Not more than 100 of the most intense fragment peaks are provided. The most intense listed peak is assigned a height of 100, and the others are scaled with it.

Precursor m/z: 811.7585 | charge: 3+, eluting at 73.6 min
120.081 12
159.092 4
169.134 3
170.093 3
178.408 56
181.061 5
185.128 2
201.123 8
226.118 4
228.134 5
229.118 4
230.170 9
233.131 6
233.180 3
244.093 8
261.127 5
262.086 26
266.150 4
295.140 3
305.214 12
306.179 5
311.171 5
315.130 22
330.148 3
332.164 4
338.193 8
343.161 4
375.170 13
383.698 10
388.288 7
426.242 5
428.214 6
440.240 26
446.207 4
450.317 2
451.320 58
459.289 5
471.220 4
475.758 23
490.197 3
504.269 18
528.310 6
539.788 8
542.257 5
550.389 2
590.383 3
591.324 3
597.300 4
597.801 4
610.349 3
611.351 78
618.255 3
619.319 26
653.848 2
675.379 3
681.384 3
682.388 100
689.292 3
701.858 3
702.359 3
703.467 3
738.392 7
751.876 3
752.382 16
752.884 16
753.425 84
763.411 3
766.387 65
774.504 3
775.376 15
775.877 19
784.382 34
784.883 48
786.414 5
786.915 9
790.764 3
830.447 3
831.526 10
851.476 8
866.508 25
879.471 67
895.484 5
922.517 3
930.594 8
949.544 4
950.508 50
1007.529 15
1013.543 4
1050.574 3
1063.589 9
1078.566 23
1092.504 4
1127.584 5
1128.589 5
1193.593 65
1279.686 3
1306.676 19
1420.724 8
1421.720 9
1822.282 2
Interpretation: (+304.21)-PGC(+57.02)FIAGADINM(+15.99)LAAC(+57.02)K(+304.21)
Confidence in the match: 99%
Molecular formula: C93[13C]14H175N23[15N]4O30S3
Monoisotopic mass: 2432.2511 Da
Mass error: +1.0 ppm
Intensity explained: 65%
Bond coverage: 15 of 16
Source protein: Trifunctional enzyme subunit alpha, mitochondrial (HADHA, P40939)
Protein positions: 95-111
Taxon: Homo sapiens
Observed mass: 2432.254 Da
Order taken from the database: P1-G2
Identified fragments: 451.320 (y1); 611.351 (y2); 306.179 (y2++); 682.388 (y3); 753.425 (y4); 866.508 (y5); 1013.543 (y6); 1127.584 (y7); 459.289 (b2); 619.319 (b3); 766.387 (b4); 879.471 (b5); 950.508 (b6); 1007.529 (b7); 1078.566 (b8); 1193.593 (b9); 1306.676 (b10); 1420.724 (b11); 949.544 (y6-CH4SO); 1063.589 (y7-CH4SO); 591.324 (a3); 738.392 (a4); 851.476 (a5); 922.517 (a6); 1050.574 (a8); 185.128 (int IA); 201.123 (int DI-CO); 228.134 (int IN); 229.118 (int DI); 233.131 (int M(+15.99)L-CO); 244.093 (int GAD); 261.127 (int M(+15.99)L); 262.086 (int NM(+15.99)); 315.130 (int AGAD); 332.164 (int M(+15.99)LA); 343.161 (int DIN); 375.170 (int INM(+15.99)); 446.207 (int NM(+15.99)LA); 490.197 (int DINM(+15.99)); 120.081 (imm. F); 305.214 (cleaved tag); 1128.589 (y7 13C); 1421.720 (b11 13C)

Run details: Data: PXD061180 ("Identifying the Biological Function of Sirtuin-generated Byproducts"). Sample from Homo sapiens. Conditions of this sample: strain: HCT116; material: cell lysate; extract: soluble fraction after 48-58 °C heat gradient; multiplexed treatments: water control, O-acetyl-ADP-ribose, ADP-ribose, nicotinamide, NAD, AMP (1 mM each). Protein cleavage by trypsin. The instrument was Orbitrap Fusion Lumos, and the fragmentation method was HCD.